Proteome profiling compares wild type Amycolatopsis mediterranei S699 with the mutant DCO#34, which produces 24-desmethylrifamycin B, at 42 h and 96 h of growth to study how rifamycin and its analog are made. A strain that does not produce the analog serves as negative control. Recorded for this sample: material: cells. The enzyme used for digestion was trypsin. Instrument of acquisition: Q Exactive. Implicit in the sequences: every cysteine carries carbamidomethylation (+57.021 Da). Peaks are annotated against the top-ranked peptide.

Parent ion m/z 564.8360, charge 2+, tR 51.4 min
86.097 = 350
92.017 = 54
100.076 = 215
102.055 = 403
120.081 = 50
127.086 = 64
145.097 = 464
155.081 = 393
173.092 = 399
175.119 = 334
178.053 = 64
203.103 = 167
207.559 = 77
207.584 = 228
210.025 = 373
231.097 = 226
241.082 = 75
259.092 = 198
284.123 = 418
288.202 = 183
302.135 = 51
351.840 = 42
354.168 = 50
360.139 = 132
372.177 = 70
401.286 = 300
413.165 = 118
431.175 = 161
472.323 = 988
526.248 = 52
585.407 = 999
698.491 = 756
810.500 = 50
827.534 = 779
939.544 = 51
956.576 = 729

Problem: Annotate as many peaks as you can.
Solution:
mz,ion
175.119,y1 +R
288.202,y2 +L
401.286,y3 +L
472.323,y4 +A
585.407,y5 +L
698.491,y6 +L
827.534,y7 +E
956.576,y8 +E
173.092,b2 +AT
302.135,b3 +E
431.175,b4 +E
810.500,y7-NH3
939.544,y8-NH3
155.081,b2-H2O
284.123,b3-H2O
413.165,b4-H2O
526.248,b5-H2O
145.097,a2
203.103,int(TE-CO)
231.097,int(TE)
241.082,int(EE-H2O)
259.092,int(EE)
354.168,int(EEL-H2O)
360.139,int(TEE)
372.177,int(EEL)
86.097,imm L/I
102.055,imm E

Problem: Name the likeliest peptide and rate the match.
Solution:
1. ATEELLALLR 0.99

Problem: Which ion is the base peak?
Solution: The peak at m/z 585.407 is y5: the last 5 residues (LALLR), charge 1+.

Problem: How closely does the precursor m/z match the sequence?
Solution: Since the calculated m/z is 564.8348, the error works out to +2.1 ppm.